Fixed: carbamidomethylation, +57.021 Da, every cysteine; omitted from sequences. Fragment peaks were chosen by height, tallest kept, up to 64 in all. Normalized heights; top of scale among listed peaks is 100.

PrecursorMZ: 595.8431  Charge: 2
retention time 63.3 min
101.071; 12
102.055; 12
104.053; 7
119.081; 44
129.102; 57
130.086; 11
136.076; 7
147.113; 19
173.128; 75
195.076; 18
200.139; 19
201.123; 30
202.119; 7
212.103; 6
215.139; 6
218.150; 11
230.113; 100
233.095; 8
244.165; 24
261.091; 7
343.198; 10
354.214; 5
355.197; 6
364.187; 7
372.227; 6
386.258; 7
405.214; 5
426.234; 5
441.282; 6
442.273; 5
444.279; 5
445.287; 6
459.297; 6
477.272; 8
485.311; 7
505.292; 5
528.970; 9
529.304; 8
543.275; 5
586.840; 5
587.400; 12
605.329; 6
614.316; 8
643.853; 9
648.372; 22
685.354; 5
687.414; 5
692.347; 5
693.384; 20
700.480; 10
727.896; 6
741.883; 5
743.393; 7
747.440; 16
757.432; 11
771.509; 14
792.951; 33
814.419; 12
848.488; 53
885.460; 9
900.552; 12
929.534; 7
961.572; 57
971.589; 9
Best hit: TQITVYLQPK [99%]
PTMs: none
Elemental formula: C55H91N13O16
Monoisotopic mass: 1189.6707 Da
Precursor mass error: +0.8 ppm
Intensity explained: 47%
Precursor neutral mass: 1189.672 Da
Ions assigned: 101.071 [imm. Q], 129.102 [y1-H2O], 130.086 [y1-NH3], 136.076 [imm. Y], 147.113 [y1], 202.119 [a2], 212.103 [b2-H2O], 230.113 [b2], 244.165 [y2], 343.198 [b3], 354.214 [y3-H2O], 355.197 [y3-NH3], 364.187 [internal TVY], 372.227 [y3], 405.214 [internal YLQ], 426.234 [b4-H2O], 477.272 [internal ITVY], 485.311 [y4], 586.840 [precursor-H2O++], 648.372 [y5], 747.440 [y6], 848.488 [y7], 961.572 [y8]
Probable co-eluting peptide: TVAKVDEAAEALKQIAK/3 at m/z 595.67, with 201.123 [b2], 218.150 [y2], 743.393 [b7], 771.509 [y7], 900.552 [y8], 971.589 [y9]

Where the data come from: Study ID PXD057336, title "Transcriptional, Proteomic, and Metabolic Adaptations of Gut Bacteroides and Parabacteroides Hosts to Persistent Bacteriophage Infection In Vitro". Digestion was done with trypsin. Acquisition details: instrument Orbitrap Exploris 480, fragmentation HCD.